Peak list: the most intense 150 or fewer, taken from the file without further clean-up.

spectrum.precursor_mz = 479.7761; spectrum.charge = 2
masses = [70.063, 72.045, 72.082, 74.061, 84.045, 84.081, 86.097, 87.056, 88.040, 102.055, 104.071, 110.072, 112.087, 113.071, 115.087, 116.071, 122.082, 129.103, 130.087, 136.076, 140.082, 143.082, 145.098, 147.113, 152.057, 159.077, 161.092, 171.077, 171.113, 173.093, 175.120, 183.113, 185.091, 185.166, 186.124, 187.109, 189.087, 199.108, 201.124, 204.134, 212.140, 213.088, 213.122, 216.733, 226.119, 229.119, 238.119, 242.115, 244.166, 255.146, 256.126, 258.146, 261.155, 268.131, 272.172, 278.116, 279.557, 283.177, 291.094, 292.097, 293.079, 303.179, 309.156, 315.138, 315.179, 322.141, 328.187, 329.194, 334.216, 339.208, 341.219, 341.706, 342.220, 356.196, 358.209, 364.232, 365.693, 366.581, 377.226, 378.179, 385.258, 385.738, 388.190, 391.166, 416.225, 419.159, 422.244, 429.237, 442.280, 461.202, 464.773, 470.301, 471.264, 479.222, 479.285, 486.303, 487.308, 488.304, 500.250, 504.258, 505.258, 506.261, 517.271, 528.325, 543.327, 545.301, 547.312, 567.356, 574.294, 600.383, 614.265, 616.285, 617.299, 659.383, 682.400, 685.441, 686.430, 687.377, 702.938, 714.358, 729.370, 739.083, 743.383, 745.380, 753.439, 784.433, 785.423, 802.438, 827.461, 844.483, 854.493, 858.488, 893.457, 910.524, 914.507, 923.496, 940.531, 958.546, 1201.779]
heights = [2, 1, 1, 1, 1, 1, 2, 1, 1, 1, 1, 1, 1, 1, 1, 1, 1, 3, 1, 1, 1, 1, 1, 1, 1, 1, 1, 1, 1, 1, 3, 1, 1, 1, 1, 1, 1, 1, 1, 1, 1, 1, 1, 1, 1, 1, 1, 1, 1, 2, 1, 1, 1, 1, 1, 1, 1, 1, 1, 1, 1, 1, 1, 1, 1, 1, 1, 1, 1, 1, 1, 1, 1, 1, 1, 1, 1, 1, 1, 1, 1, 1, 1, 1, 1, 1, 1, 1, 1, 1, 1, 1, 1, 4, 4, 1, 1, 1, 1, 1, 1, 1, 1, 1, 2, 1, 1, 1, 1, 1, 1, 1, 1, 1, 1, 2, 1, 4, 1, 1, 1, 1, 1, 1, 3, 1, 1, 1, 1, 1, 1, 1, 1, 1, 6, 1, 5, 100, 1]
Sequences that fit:
  STARTGLPR [very likely]
Mods: none
Calculated mass: 957.5356 Da
Share of listed intensity explained: 68%
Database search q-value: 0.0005
Protein: Protein MENT (MENT, Q9BUN1)
Location: 50-58
Residues whose order the peaks leave open: S1-T2, A3-R4
Interpreted peaks: y1+ 175.120 | y2+ 272.172 | y3+ 385.258 | y4+ 442.280 | y5+ 543.327 | y7++ 385.738 | b2+ 189.087 | b4+ 416.225 | b5+ 517.271 | b6+ 574.294 | b7+ 687.377 | b8+ 784.433 | y2-NH3+ 255.146 | y6-NH3+ 682.400 | y6-NH3++ 341.706 | y7-NH3+ 753.439 | y7-NH3++ 377.226 | y8-NH3+ 854.493 | b2-H2O+ 171.077 | b3-H2O+ 242.115 | b5-NH3+ 500.250 | a2+ 161.092 | a7+ 659.383 | prec-NH3++ 471.264 | prec+ 958.546 | imm P 70.063 | imm T 74.061 | imm L/I 86.097 | imm R-NH3 112.087

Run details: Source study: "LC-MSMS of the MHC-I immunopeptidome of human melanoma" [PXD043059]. Source organism: Homo sapiens. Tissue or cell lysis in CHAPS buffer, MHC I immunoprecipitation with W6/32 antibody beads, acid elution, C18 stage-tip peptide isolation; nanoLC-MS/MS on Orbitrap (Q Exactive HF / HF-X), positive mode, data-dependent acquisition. Recorded for this sample: extract: MHC class I immunoprecipitated peptides. Enzyme: none (no digestion step).